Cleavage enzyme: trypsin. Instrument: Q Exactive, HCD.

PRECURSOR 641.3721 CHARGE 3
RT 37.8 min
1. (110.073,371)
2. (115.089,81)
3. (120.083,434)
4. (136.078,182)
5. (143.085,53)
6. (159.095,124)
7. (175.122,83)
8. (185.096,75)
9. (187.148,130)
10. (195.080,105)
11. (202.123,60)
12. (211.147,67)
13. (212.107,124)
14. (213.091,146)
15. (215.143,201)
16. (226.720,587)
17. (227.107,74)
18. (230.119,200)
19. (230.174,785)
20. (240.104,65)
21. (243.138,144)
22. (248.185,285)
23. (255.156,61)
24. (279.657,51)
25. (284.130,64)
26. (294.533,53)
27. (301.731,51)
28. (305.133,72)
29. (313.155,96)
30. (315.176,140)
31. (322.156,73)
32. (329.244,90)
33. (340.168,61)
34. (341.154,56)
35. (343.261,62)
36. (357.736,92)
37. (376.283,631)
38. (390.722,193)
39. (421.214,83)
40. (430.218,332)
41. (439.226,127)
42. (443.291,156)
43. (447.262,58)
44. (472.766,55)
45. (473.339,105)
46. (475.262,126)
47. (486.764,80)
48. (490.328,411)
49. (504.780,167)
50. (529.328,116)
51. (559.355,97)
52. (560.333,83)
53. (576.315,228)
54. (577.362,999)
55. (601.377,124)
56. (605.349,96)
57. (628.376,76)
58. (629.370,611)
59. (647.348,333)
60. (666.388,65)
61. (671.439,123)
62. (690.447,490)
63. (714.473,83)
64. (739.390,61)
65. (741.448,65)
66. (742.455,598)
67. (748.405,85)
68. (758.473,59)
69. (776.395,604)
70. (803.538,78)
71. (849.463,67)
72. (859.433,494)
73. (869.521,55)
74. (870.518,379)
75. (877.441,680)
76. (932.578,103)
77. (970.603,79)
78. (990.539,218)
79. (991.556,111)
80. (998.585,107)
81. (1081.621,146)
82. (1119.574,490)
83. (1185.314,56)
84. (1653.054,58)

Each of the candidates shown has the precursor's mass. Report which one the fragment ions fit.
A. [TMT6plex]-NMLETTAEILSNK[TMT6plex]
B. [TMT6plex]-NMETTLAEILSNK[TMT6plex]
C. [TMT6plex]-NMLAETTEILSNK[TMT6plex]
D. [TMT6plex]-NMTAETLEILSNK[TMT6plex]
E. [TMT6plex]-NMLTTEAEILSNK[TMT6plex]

Which one? D, [TMT6plex]-NMTAETLEILSNK[TMT6plex]. The matched b and y ions number 9 for A, 9 for B, 9 for C, 13 for D and 9 for E.

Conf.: 0.99
Marked peaks: 376.283 is y1, 490.328 is y2, 577.362 is y3, 690.447 is y4, 803.538 is y5, 932.578 is y6, 475.262 is b2, 576.315 is b3, 647.348 is b4, 776.395 is b5, 877.441 is b6, 990.539 is b7, 1119.574 is b8, 559.355 is y3-H2O, 560.333 is y3-NH3, 859.433 is b6-H2O, 447.262 is a2, 748.405 is a5, 187.148 is internal TL-CO, 215.143 is internal TL, 243.138 is internal LE, 315.176 is internal LSN, 230.174 is tag ion, 991.556 is b7 M+1